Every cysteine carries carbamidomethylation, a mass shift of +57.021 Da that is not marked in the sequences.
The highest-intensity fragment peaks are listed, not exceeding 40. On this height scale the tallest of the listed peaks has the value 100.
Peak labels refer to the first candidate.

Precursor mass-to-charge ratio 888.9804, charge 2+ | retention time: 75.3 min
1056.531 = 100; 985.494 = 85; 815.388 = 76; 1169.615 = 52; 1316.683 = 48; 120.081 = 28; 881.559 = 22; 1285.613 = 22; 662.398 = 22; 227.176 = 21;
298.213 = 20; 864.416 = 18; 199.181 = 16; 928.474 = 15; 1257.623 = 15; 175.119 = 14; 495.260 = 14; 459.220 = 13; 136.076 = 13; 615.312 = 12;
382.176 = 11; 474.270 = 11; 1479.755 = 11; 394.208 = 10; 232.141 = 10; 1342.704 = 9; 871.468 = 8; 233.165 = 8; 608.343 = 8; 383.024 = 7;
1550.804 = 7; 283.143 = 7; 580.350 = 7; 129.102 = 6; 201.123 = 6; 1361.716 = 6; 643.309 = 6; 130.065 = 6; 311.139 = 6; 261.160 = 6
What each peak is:
m/z 120.081: immonium F
m/z 136.076: immonium Y
m/z 175.119: y1
m/z 199.181: a2
m/z 227.176: b2
m/z 232.141: y2
m/z 233.165: int(FI-CO)
m/z 261.160: int(FI)
m/z 283.143: int(YF-CO)
m/z 298.213: b3
m/z 311.139: int(YF)
m/z 382.176: int(AYF)
m/z 474.270: y4
m/z 495.260: int(LAYF)
m/z 580.350: a5
m/z 608.343: b5
m/z 815.388: y7
m/z 928.474: y8
m/z 985.494: y9
m/z 1056.531: y10
m/z 1169.615: y11
m/z 1316.683: y12
m/z 1479.755: y13
m/z 1550.804: y14
Likeliest peptide: LLAYFIAGLPEDLEGR - 99%
Calculated monoisotopic mass: 1775.9458 Da
Share of listed intensity explained: 76%
Bond coverage: 11 of 15
Measured neutral mass: 1775.946 Da
Stretches of unproven order: P10-D12, L13-E14

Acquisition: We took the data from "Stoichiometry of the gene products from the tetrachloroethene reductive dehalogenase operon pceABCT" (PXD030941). The peptides come from proteins digested with trypsin. Acquired on Orbitrap Exploris 480.